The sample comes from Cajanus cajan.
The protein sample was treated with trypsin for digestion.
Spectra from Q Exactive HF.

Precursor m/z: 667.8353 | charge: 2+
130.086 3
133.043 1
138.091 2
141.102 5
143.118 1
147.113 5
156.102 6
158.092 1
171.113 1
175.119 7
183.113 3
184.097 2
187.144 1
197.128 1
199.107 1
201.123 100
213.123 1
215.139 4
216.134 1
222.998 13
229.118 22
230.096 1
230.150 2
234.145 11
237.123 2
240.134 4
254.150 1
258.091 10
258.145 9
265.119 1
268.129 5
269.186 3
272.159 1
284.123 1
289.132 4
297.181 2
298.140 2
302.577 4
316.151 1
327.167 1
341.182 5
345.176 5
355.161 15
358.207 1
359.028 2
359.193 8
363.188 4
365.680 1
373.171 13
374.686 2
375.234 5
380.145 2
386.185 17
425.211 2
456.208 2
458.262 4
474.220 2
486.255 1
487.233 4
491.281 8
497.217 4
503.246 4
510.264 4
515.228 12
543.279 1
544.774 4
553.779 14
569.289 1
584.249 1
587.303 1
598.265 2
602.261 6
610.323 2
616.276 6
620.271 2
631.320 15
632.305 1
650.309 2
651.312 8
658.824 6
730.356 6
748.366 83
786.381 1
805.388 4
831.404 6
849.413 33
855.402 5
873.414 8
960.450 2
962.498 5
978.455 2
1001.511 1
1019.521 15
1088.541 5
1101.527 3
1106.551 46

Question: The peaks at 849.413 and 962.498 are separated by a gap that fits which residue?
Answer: A gap of 113.085 fits leucine or isoleucine (L/I), residue mass 113.084.

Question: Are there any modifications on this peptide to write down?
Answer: Yes. To report: carbamidomethylation on C8.

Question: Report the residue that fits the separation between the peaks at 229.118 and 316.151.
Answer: Subtraction gives 87.033, which matches the residue mass of serine (S) (87.032).

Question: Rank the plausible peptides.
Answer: DISGLTPC[Carbamidomethyl]KESK
Assignment confidence: 0.99

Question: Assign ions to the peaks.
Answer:
  147.113 y1
  234.145 y2
  363.188 y3
  491.281 y4
  651.312 y5
  748.366 y6
  374.686 y6^2
  849.413 y7
  425.211 y7^2
  962.498 y8
  1019.521 y9
  510.264 y9^2
  1106.551 y10
  553.779 y10^2
  610.323 y11^2
  229.118 b2
  316.151 b3
  373.171 b4
  486.255 b5
  587.303 b6
  1101.527 b10
  130.086 y1-NH3
  216.134 y2-H2O
  345.176 y3-H2O
  730.356 y6-H2O
  365.680 y6-H2O^2
  831.404 y7-H2O
  1001.511 y9-H2O
  1088.541 y10-H2O
  544.774 y10-H2O^2
  298.140 b3-H2O
  355.161 b4-H2O
  569.289 b6-H2O
  201.123 a2
  458.262 a5
  658.824 precursor-H2O^2
  143.118 internal-GL-CO
  171.113 internal-GL
  187.144 internal-LT-CO
  197.128 internal-LT-H2O
  199.107 internal-TP
  215.139 internal-LT
  230.096 internal-PC[Carbamidomethyl]-CO
  230.150 internal-KE-CO
  240.134 internal-KE-H2O
  254.150 internal-GLT-H2O
  258.091 internal-PC[Carbamidomethyl]
  258.145 internal-KE
  272.159 internal-GLT
  289.132 internal-C[Carbamidomethyl]K
  359.193 internal-SGLT
  386.185 internal-PC[Carbamidomethyl]K
  487.233 internal-TPC[Carbamidomethyl]K
  515.228 internal-PC[Carbamidomethyl]KE
  602.261 internal-PC[Carbamidomethyl]KES
  133.043 C(cam) immonium